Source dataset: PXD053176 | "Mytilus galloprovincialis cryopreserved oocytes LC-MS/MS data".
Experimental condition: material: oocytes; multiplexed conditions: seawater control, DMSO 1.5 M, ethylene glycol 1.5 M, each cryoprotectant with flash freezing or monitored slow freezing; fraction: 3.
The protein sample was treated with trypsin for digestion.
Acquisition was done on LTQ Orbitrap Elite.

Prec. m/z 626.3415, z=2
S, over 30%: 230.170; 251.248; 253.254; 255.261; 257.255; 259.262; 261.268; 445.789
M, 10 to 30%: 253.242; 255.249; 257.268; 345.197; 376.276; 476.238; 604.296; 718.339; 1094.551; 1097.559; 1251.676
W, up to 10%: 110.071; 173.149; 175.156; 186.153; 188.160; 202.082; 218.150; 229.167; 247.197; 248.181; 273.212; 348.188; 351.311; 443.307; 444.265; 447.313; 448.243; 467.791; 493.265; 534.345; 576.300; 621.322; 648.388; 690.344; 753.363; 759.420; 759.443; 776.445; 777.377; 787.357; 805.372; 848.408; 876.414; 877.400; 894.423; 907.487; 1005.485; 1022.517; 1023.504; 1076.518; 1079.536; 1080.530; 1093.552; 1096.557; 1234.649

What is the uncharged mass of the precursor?
It comes to 1250.668 Da, via (m/z − 1.00728) × 2.

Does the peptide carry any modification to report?
Yes. The peptide carries the following: a TMT 6/10/11-plex tag on the N-terminus and a TMT 6/10/11-plex tag on K7.

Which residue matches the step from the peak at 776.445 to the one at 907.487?
The step is 131.042; methionine (M) has residue mass 131.040 and matches it.

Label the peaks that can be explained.
376.276 = y1+; 447.313 = y2+; 534.345 = y3+; 648.388 = y4+; 776.445 = y5+; 907.487 = y6+; 345.197 = b1+; 476.238 = b2+; 604.296 = b3+; 718.339 = b4+; 805.372 = b5+; 876.414 = b6+; 759.420 = y5-NH3+; 787.357 = b5-H2O+; 448.243 = a2+; 576.300 = a3+; 690.344 = a4+; 777.377 = a5+; 848.408 = a6+; 1251.676 = precursor+; 230.170 = tag ion

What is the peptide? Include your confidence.
[TMT6plex]-DMQNSAK[TMT6plex] [0.99]

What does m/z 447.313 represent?
m/z 447.313 corresponds to y2+, i.e. the last 2 residues (AK), charge 1+.

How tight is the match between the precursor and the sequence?
Calc. m/z 626.3420, error -0.8 ppm.

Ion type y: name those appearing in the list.
y1, y2, y3, y4, y5 and y6.